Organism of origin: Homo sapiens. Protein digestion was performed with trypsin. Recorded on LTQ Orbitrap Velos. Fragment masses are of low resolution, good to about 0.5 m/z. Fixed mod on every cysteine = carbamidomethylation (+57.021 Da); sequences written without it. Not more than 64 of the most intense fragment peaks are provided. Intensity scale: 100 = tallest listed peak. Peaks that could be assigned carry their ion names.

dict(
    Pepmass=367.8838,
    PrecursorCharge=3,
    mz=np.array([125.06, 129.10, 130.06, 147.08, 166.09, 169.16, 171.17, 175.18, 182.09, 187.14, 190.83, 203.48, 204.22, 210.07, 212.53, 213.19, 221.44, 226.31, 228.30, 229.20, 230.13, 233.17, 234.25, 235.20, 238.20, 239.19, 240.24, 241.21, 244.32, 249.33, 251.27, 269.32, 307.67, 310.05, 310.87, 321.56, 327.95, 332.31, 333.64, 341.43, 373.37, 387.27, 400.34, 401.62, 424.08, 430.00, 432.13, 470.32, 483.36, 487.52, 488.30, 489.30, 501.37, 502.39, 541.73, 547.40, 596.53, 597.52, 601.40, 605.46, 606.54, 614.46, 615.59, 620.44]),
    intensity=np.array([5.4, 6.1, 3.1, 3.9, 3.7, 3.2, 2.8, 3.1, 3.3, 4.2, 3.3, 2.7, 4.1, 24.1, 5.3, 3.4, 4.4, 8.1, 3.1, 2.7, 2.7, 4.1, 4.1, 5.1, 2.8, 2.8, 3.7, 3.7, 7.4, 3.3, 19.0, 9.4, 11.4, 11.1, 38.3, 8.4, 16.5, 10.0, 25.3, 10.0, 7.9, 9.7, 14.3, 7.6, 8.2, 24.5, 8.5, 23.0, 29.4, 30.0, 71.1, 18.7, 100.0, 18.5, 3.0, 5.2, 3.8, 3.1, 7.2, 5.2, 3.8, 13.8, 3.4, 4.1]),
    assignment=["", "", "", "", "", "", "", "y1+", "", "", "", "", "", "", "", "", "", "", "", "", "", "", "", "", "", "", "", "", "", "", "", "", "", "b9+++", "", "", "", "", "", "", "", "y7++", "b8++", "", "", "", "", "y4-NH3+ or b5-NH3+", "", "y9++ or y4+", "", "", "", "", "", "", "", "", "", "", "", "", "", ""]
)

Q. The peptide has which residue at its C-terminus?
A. R = arginine.

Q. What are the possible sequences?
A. KEAGTKALQR
Match confidence: good, 90%

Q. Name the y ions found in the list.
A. y1 and y7.

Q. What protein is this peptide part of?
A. Syncoilin (SYNC, Q9H7C4), residues 354 to 363.